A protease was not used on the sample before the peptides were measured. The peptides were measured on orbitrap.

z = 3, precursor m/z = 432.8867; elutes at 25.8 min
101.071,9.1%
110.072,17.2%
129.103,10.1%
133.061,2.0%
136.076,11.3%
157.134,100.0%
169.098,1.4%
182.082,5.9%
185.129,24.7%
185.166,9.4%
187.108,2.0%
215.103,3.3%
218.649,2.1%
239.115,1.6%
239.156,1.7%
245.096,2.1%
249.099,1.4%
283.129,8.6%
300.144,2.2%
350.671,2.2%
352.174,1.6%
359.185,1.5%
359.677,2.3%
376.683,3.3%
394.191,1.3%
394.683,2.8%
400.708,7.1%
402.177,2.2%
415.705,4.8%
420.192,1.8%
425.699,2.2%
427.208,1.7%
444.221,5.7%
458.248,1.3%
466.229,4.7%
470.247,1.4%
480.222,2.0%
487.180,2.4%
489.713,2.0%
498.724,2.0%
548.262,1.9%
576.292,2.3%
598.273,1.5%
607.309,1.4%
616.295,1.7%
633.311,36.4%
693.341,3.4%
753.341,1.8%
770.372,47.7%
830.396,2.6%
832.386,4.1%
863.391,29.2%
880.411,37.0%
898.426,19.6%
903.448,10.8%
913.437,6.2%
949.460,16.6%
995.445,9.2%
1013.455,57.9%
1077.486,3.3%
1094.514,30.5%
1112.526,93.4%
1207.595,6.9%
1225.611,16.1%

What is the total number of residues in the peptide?
It has 11 residues.

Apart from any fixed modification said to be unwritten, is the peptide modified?
Negative.

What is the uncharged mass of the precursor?
Taking the proton mass 1.00728 off the m/z and then multiplying by 3 gives 1295.638 Da.

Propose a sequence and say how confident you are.
ALVDQHGRHTY
Estimated probability: 99%
Other candidates: nothing close

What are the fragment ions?
182.082 y1 | 283.129 y2 | 420.192 y3 | 576.292 y4 | 633.311 y5 | 770.372 y6 | 898.426 y7 | 1013.455 y8 | 1112.526 y9 | 1225.611 y10 | 185.129 b2 | 402.177 y3-H2O | 753.341 y6-NH3 | 376.683 y6-H2O++ | 880.411 y7-H2O | 995.445 y8-H2O | 498.724 y8-NH3++ | 1094.514 y9-H2O | 1207.595 y10-H2O | 157.134 a2 | 427.208 p-NH3+++ | 187.108 internal VD-CO | 215.103 internal VD | 239.115 internal HT | 480.222 internal VDQH | 101.071 Imm-Q | 110.072 Imm-H | 136.076 Imm-Y

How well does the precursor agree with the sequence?
Error in ppm: +0.9 (calculated m/z 432.8863).

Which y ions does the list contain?
y1, y2, y3, y4, y5, y6, y7, y8, y9 and y10.

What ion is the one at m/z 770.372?
The signal at m/z 770.372 corresponds to y6, namely the last 6 residues (HGRHTY), charge 1+.

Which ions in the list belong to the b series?
b2.